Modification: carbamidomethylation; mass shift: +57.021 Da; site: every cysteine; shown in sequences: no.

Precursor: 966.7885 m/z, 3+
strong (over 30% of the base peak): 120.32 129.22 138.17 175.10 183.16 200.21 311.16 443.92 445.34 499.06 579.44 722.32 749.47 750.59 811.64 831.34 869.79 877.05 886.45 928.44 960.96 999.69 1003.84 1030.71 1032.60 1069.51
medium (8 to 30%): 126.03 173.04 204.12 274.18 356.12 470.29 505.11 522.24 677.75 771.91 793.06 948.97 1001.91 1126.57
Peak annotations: 175.10: y1 | 274.18: y2 | 579.44: y5 | 749.47: y7 | 886.45: y8 | 443.92: y8^2+ | 999.69: y9 | 722.32: y13^2+ | 771.91: y14^2+ | 877.05: y16^2+ | 948.97: y18^2+ | 1032.60: y19^2+ | 200.21: b2 | 356.12: b4 | 960.96: parent-H2O^3+ | 120.32: imm(F) | 750.59: y7 M+1
Assignment: QAGVCFGDS(ph)GSPLVCNGLIHGIASFVR (65%); QAGVCFGDSGS(ph)PLVCNGLIHGIASFVR (30%)
Protein match: Neutrophil elastase (ELANE, P08246)
Species: Homo sapiens

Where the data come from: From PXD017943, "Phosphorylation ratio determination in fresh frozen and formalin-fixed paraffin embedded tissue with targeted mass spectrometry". Derived from Homo sapiens. Experimental condition: material: formalin-fixed paraffin-embedded brain tissue; clinical group: glioblastoma multiforme. MS used: Orbitrap Fusion Lumos. Low-resolution MS/MS; allow 0.5 m/z on fragment masses.